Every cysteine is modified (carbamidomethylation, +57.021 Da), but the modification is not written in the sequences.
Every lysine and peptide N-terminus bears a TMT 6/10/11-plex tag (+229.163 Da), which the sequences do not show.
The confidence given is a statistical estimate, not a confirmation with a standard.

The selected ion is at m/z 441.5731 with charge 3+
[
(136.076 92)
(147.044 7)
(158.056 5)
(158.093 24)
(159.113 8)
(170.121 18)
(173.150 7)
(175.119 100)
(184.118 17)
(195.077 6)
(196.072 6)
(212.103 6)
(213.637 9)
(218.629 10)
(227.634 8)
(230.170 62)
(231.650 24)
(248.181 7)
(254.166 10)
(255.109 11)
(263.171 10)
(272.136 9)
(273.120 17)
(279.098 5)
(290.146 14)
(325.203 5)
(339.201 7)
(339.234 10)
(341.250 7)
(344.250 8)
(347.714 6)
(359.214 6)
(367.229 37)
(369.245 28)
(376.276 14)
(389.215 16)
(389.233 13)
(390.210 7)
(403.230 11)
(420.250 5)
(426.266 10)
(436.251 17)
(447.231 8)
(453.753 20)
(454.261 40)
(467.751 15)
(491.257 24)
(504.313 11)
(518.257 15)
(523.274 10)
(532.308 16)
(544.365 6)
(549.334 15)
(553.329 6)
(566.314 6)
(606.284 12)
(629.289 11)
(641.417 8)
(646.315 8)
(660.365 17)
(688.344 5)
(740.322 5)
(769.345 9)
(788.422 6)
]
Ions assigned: 175.119 [y1 +R] | 290.146 [y2 +D] | 389.215 [y3 +V] | 518.257 [y4 +E] | 646.315 [y5 +Q] | 549.334 [b2 +RY] | 339.201 [b3++ +Q] | 403.230 [b4++ +Q] | 467.751 [b5++ +E] | 158.093 [y1-NH3] | 272.136 [y2-H2O] | 273.120 [y2-NH3] | 629.289 [y5-NH3] | 532.308 [b2-NH3] | 660.365 [b3-NH3] | 788.422 [b4-NH3] | 136.076 [immonium Y] | 230.170 [whole tag]
Rank 1: RYQQEVDR - 99%
Modifications: only the fixed ones
Monoisotopic mass: 1321.6942 Da
Error: +2.5 ppm
Intensity explained: 47%
Bonds covered: 6 of 7
Order not shown by the fragments: R1-Y2
Further peaks fit a co-eluting peptide: HSVYDTTNR [z=3] - 390.210 [y3] | 454.261 [b2] | 491.257 [y4] | 553.329 [b3] | 606.284 [y5] | 769.345 [y6]

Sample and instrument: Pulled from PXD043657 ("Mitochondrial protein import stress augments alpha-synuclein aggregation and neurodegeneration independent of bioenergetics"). In terms of species, the sample is from Mus musculus. Sample details: material: spinal cord, Triton X-100 insoluble fraction; extract: 0.5% Triton X-100 insoluble fraction. For digestion, trypsin was used. The measurements were made on Orbitrap Fusion Lumos.